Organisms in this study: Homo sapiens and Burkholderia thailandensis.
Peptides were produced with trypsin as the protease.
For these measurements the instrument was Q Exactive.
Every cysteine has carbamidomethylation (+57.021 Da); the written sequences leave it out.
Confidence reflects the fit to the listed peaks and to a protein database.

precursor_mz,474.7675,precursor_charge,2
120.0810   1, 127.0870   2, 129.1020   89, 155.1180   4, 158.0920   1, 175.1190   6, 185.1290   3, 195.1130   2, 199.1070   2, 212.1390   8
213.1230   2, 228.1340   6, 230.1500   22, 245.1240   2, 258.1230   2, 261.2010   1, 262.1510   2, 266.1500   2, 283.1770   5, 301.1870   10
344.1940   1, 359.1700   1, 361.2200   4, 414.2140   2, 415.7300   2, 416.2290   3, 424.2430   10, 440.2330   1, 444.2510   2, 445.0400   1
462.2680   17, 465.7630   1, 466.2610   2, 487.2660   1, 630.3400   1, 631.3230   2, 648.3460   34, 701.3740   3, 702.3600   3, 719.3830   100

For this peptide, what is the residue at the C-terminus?
R, arginine.

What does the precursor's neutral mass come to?
947.520 Da, the result of (m/z minus 1.00728) times 2.

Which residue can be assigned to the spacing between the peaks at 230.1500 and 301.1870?
The residue matching the gap of 71.0370 is alanine (A), residue mass 71.0371.

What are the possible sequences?
TKAWTVSR (prob. 99%)

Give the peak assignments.
175.1190 (y1 +R), 262.1510 (y2 +S), 361.2200 (y3 +V), 462.2680 (y4 +T), 648.3460 (y5 +W), 719.3830 (y6 +A), 424.2430 (y7++ +K), 230.1500 (b2 +TK), 301.1870 (b3 +A), 487.2660 (b4 +W), 344.1940 (b6++ +TV), 158.0920 (y1-NH3), 245.1240 (y2-NH3), 630.3400 (y5-H2O), 631.3230 (y5-NH3), 701.3740 (y6-H2O), 702.3600 (y6-NH3), 415.7300 (y7-NH3++), 212.1390 (b2-H2O), 213.1230 (b2-NH3), 283.1770 (b3-H2O), 465.7630 (prec-H2O++), 258.1230 (internal AW), 359.1700 (internal AWT)

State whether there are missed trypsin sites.
The number of missed sites is 1: after K2.

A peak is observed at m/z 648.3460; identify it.
The ion at m/z 648.3460 is y5, corresponding to the last 5 residues (WTVSR), charge 1+.

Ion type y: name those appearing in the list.
y1, y2, y3, y4, y5, y6 and y7.